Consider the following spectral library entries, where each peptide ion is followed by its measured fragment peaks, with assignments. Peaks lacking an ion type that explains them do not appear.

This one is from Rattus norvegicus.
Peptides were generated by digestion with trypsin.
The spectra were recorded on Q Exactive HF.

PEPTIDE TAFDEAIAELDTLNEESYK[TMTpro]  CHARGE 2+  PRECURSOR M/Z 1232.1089
120.0807, 353 [imm(F)]
145.0971, 164 [a(2)]
173.0919, 263 [b(2)]
201.0868, 146 [internal EA]
245.0766, 178 [internal DE]
263.1025, 216 [internal FD]
305.2143, 89 [cleaved tag]
314.1706, 122 [internal EAI]
316.1138, 436 [internal DEA]
320.1607, 88 [b(3)]
334.1396, 150 [internal AFD]
392.1454, 212 [internal FDE]
417.1771, 110 [b(4)-H2O]
429.1978, 134 [internal DEAI]
435.1872, 293 [b(4)]
451.3198, 930 [y(1)]
463.1823, 415 [internal AFDE]
546.2198, 299 [b(5)-H2O]
564.2300, 204 [b(5)]
607.2726, 123 [a(6)]
614.3832, 621 [y(2)]
617.2567, 645 [b(6)-H2O]
635.2672, 708 [b(6)]
701.4154, 999 [y(3)]
720.3564, 86 [a(7)]
730.3406, 224 [b(7)-H2O]
748.3513, 281 [b(7)]
801.3779, 146 [b(8)-H2O]
812.4475, 108 [y(4)-H2O]
819.3889, 159 [b(8)]
830.4578, 617 [y(4)]
930.4200, 81 [b(9)-H2O]
941.4904, 115 [y(5)-H2O]
948.4312, 139 [b(9)]
959.5007, 429 [y(5)]
1056.5173, 110 [y(6)-NH3]
1073.5435, 969 [y(6)]
1186.6273, 360 [y(7)]
1287.6758, 419 [y(8)]
1402.7024, 543 [y(9)]
1515.7864, 355 [y(10)]
1644.8287, 230 [y(11)]
1715.8658, 363 [y(12)]
Est. probability: 0.99

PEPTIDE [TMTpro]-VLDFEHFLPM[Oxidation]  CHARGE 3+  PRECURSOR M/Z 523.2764
110.0712, 976 [imm(H)]
120.0808, 389 [imm(F)]
166.0532, 219 [y(1)]
199.1077, 288 [y(2)-CH4SO]
249.0985, 25 [internal EH-H2O]
257.1402, 41 [internal HF-CO]
263.1060, 411 [y(2)]
267.1089, 41 [internal EH]
285.1347, 46 [internal HF]
305.2144, 62 [cleaved tag]
376.2879, 57 [a(1)]
396.1661, 21 [internal FEH-H2O]
398.2193, 32 [internal HFL]
404.2828, 240 [b(1)]
414.1773, 94 [internal FEH]
517.3670, 87 [b(2)]
529.2042, 29 [internal DFEH]
561.2459, 23 [internal FEHF]
596.3193, 49 [y(5)-CH4SO]
632.3940, 427 [b(3)]
751.4677, 32 [a(4)]
779.4622, 202 [b(4)]
789.3572, 38 [y(6)]
880.5100, 90 [a(5)]
890.5018, 18 [b(5)-H2O]
908.5046, 999 [b(5)]
1017.5684, 117 [a(6)]
1027.5536, 44 [b(6)-H2O]
1045.5642, 757 [b(6)]
1164.6368, 107 [a(7)]
1192.6323, 161 [b(7)]
1277.7206, 17 [a(8)]
1305.7163, 39 [b(8)]
Est. probability: 0.99